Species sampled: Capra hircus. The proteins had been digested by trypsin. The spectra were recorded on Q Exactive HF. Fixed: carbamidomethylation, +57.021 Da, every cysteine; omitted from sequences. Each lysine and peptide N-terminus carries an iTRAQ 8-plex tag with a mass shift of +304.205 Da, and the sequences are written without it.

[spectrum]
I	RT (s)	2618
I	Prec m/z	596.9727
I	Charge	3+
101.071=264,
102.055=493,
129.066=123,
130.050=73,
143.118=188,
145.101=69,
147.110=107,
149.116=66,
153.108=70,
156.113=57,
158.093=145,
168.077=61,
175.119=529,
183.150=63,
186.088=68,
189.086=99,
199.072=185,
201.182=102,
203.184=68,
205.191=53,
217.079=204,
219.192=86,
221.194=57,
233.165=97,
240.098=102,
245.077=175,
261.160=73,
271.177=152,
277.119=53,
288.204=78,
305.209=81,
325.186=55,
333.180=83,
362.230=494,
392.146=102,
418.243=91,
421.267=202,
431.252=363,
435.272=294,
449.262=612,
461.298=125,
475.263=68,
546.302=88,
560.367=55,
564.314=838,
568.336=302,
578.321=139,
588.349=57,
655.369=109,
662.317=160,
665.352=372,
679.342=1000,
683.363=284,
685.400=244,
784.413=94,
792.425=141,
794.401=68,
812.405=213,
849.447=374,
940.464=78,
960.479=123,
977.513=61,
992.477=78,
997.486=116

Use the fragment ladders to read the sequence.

Given a precursor m/z of 596.9727 and a charge of 3+, the neutral mass equals 1787.896 Da.

Here is the y series, read from the C-terminus and starting from water plus a proton (19.018):
y1 175.119: +156.101 = R
y2 288.204: +113.085 = L/I
y3 435.272: +147.068 = F
y4 564.314: +129.042 = E
y5 679.342: +115.028 = a mass that would fit D
y6 792.425: +113.083 = L/I
y7 849.447: +57.022 = G
y8 977.513: +128.066 = Q
The gap from the last y ion to the whole peptide (MH+) is 811.39, which corresponds to a stretch of undetermined residues

Reading the b ions from the N-terminus, with a proton (1.007) as the start:
b1 362.230: +361.223 = G with the terminal +304.21
b2 449.262: +87.032 = S
b4 683.363: +234.101 = possibly A + Y, or F + S, or H + P (order not shown)
b5 812.405: +129.042 = E
b6 940.464: +128.059 = Q
b7 997.486: +57.022 = G

Combined: GS[234.101 Da]EQGL[115.028 Da]EFLR. These steps give only the mass of each gap. L is written for L/I.

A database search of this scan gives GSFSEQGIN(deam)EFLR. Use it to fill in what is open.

Gap 234.101 -> FS (234.100)
Gap 115.028 -> N(deam) (115.027)
The peptide's calculated mass is 1787.900 Da.

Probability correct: 99%
Labelled peaks: 101.071 [Q immonium], 102.055 [E immonium], 158.093 [y1-17], 175.119 [y1], 186.088 [QG internal], 233.165 [FL-28 internal], 245.077 [N(deam)E internal], 261.160 [FL internal], 271.177 [y2-17], 277.119 [EF internal], 288.204 [y2], 362.230 [b1], 392.146 [N(deam)EF internal], 418.243 [y3-17], 421.267 [a2], 431.252 [b2-18], 435.272 [y3], 449.262 [b2], 546.302 [y4-18], 564.314 [y4], 568.336 [a3], 578.321 [b3-18], 655.369 [a4], 662.317 [y5-17], 665.352 [b4-18], 679.342 [y5], 683.363 [b4], 784.413 [a5], 792.425 [y6], 794.401 [b5-18], 812.405 [b5], 849.447 [y7], 940.464 [b6], 960.479 [y8-17], 977.513 [y8], 997.486 [b7]